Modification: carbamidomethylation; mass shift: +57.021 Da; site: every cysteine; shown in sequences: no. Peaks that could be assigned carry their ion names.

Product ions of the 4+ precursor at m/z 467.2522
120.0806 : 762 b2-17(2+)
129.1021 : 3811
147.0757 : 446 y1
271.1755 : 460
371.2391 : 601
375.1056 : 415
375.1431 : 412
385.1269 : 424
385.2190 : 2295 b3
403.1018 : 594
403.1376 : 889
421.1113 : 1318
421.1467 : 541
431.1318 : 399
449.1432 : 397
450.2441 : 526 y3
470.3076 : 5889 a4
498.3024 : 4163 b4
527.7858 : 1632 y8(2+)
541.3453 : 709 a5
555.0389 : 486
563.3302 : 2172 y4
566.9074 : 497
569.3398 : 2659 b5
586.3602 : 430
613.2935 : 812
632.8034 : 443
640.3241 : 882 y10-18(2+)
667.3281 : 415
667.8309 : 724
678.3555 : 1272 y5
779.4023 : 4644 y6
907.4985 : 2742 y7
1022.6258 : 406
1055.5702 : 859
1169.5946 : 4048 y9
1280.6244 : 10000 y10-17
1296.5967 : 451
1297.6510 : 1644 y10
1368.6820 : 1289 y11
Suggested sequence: VREIAQDFKTDLRFQ - 0.99
PTMs: none | Chemical formula: C83H132N24O25 | Calculated monoisotopic mass: 1864.9795 Da | Error: +0.1 ppm | Intensity explained: 75% | Bonds covered: 11 of 14 | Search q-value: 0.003 | Precursor neutral mass: 1864.980 Da | Stretches of unproven order: V1-E3, R13-F14

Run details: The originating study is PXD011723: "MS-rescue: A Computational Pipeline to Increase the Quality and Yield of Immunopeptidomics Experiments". In terms of species, the sample is from Homo sapiens. Conditions of this sample: strain: Jurkat; material: cells; health: T-cell acute lymphoblastic leukemia; treatment: lysis with sodium deoxycholate; dose: 0.25% (w/v); extract: HLA class I immunoprecipitation (W6/32); fraction: pooled odd fractions. Keep in mind that nobody digested this sample with a protease before measuring it. MS/MS acquired on Orbitrap Fusion Lumos.